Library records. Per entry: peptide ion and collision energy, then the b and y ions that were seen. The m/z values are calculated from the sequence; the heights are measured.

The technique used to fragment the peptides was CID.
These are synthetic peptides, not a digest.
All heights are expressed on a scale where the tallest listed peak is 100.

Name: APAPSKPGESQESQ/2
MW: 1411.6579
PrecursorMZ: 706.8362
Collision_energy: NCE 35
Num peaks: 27
234.108 4 y2
240.134 6 b3
337.187 1 b4
363.151 2 y3
424.219 4 b5
491.210 2 y4
525.764 1 b11^2
538.746 1 y10^2
552.314 20 b6
578.242 15 y5
587.273 100 y11^2
590.286 18 b12^2
622.791 35 y12^2
633.802 22 b13^2
649.367 8 b7
671.318 18 y13^2
764.306 3 y7
835.431 16 b9
861.358 37 y8
922.463 4 b10
989.453 7 y9
1050.521 10 b11
1076.485 3 y10
1173.538 23 y11
1179.564 11 b12
1244.575 7 y12
1266.596 8 b13

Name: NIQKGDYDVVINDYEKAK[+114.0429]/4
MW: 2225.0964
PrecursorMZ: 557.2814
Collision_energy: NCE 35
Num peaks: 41
228.134 10 b2
261.156 6 y1
295.169 2 y4^2
332.193 3 y2
356.193 3 b3
365.521 2 y8^3
376.701 5 y5^2
398.544 13 y9^3
410.203 3 b7^2
431.566 12 y10^3
434.214 4 y6^2
460.288 9 y3
467.717 20 b8^2
469.909 3 y11^3
484.288 4 b4
491.235 23 y7^2
517.251 33 b9^2
524.263 6 y12^3
541.309 5 b5
547.777 71 y8^2
566.785 19 b10^2
589.330 30 y4
597.312 60 y9^2
623.327 8 b11^2
624.311 10 y15^3
632.311 2 b16^3
646.846 13 y10^2
655.990 6 b17^3
656.336 5 b6
666.997 100 y16^3
680.349 2 b12^2
704.692 42 y17^3
737.862 14 b13^2
752.394 10 y5
785.891 1 y12^2
819.400 4 b7
867.421 6 y6
934.427 18 b8
981.464 6 y7
1033.495 12 b9
1132.563 3 b10

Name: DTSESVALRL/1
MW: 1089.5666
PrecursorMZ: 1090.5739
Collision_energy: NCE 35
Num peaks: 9
472.324 1 y4
571.393 2 y5
658.425 24 y6
690.294 1 b7
787.467 2 y7
803.378 1 b8
874.499 3 y8
959.479 17 b9
975.547 100 y9

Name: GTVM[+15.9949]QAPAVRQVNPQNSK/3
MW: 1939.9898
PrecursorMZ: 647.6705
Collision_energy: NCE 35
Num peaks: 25
258.145 1 b3
348.188 1 y3
405.180 4 b4
514.271 1 b10^2
533.239 4 b5
535.789 18 y9^2
573.299 10 y5
578.301 2 b11^2
585.323 4 y10^2
604.276 17 b6
620.841 38 y11^2
627.835 10 b12^2
669.368 74 y12^2
684.856 2 b13^2
687.342 13 y6
704.886 71 y13^2
768.916 95 y14^2
772.366 1 b8
786.410 2 y7
842.433 100 y15^2
854.433 2 b16^2
871.434 12 b9
891.968 9 y16^2
897.949 2 b17^2
914.469 2 y8

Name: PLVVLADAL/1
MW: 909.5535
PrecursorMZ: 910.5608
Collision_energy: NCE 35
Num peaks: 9
310.213 8 b3
409.281 14 b4
502.287 5 y5
522.365 28 b5
593.402 39 b6
601.356 9 y6
700.424 3 y7
708.429 99 b7
779.466 100 b8

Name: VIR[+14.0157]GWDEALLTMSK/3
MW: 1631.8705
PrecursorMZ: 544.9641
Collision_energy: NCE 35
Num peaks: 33
213.160 2 b2
233.620 2 y4^2
234.145 5 y2
290.162 4 y5^2
313.692 3 b5^2
346.704 12 y6^2
365.185 12 y3
371.206 13 b6^2
382.223 6 y7^2
383.277 5 b3
435.727 18 b7^2
440.298 2 b4
446.744 4 y8^2
466.233 62 y4
471.246 64 b8^2
504.258 3 y9^2
527.788 100 b9^2
579.317 100 y5
584.330 26 b10^2
626.377 14 b5
634.854 12 b11^2
692.401 50 y6
700.374 7 b12^2
710.866 22 y12^2
741.404 8 b6
743.890 6 b13^2
763.438 19 y7
767.408 2 y13^2
870.447 10 b7
892.481 5 y8
941.484 25 b8
1007.508 1 y9
1054.568 9 b9

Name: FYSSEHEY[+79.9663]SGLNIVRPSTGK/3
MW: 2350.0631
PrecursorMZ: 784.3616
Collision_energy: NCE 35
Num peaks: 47
305.182 2 y3
311.139 8 b2
323.188 1 y6^2
372.722 7 y7^2
398.171 7 b3
429.264 7 y8^2
485.203 2 b4
486.285 13 y9^2
489.267 23 y5
542.827 7 y10^2
562.192 1 b8^2
571.338 6 y11^2
605.708 6 b9^2
614.246 7 b5
614.854 5 y12^2
634.219 5 b10^2
645.368 30 y6
690.761 7 b11^2
736.369 22 y13^2
744.436 53 y7
747.782 20 b12^2
751.305 53 b6
800.890 2 y14^2
804.324 13 b13^2
853.859 3 b14^2
857.520 19 y8
869.420 49 y15^2
880.347 9 b7
931.909 41 b15^2
933.941 9 y16^2
971.563 37 y9
977.457 26 y17^2
980.435 2 b16^2
1020.973 100 y18^2
1023.951 3 b17^2
1074.475 2 b18^2
1084.647 6 y10
1102.986 20 b19^2
1123.377 7 b8
1141.669 2 y11
1210.409 5 b9
1228.701 2 y12
1267.430 12 b10
1380.514 12 b11
1471.730 2 y13
1494.557 5 b12
1607.641 2 b13

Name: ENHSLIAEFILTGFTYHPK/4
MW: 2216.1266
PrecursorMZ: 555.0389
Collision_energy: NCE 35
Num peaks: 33
244.093 2 b2
347.680 4 b6^2
381.152 2 b3
383.198 3 b7^2
392.885 4 y10^3
425.216 12 y7^2
441.908 13 y11^3
447.719 5 b8^2
475.740 12 y8^2
484.922 5 y12^3
508.601 32 y13^3
521.254 7 b9^2
532.282 43 y9^2
544.288 2 y4
546.296 26 y14^3
577.796 6 b10^2
581.268 8 b5
588.824 37 y10^2
634.338 3 b11^2
645.336 3 y5
662.358 66 y11^2
684.862 2 b12^2
694.352 8 b6
696.702 2 y18^3
726.880 63 y12^2
762.398 100 y13^2
765.389 3 b7
792.404 1 y6
818.940 8 y14^2
849.425 2 y7
894.432 2 b8
950.473 2 y8
1041.500 2 b9

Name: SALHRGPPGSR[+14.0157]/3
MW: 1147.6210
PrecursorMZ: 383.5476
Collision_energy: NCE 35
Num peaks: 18
159.076 8 b2
189.135 1 y1
264.150 4 y5^2
272.160 2 b3
283.164 3 b5^2
311.675 5 b6^2
333.188 2 y3
360.201 8 b7^2
370.712 18 y7^2
409.219 4 b4
430.241 17 y4
439.241 79 y8^2
495.783 100 y9^2
527.294 2 y5
531.302 5 y10^2
565.320 1 b5
584.315 3 y6
622.342 2 b6

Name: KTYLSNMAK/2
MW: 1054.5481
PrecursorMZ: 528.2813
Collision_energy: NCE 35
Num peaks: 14
218.150 3 y2
230.150 4 b2
275.636 1 y5^2
349.190 3 y3
455.229 1 b8^2
463.233 3 y4
506.297 7 b4
550.265 16 y5
663.349 16 y6
707.372 3 b6
826.413 59 y7
838.413 4 b7
909.450 26 b8
927.460 100 y8

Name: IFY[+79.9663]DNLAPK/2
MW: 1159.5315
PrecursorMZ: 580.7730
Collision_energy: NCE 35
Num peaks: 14
244.166 14 y2
261.160 13 b2
315.203 7 y3
428.287 1 y4
504.189 6 b3
524.231 43 y8^2
542.330 5 y5
619.216 4 b4
657.357 9 y6
733.259 2 b5
846.343 4 b6
900.386 100 y7
917.380 8 b7
1047.455 15 y8

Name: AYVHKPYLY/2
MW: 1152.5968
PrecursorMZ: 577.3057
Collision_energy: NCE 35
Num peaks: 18
182.081 8 y1
235.108 24 b2
236.121 2 b4^2
295.165 7 y2
334.176 5 b3
410.721 30 y6^2
430.227 3 b7^2
460.255 70 y7^2
471.235 19 b4
486.769 100 b8^2
541.787 8 y8^2
555.281 26 y4
599.330 10 b5
683.376 30 y5
820.435 50 y6
859.446 10 b7
919.504 13 y7
972.530 12 b8

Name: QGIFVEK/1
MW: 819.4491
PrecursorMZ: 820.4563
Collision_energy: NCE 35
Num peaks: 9
276.155 25 y2
299.171 12 b3
375.224 39 y3
446.240 16 b4
522.292 74 y4
545.308 34 b5
635.376 18 y5
674.351 100 b6
692.398 42 y6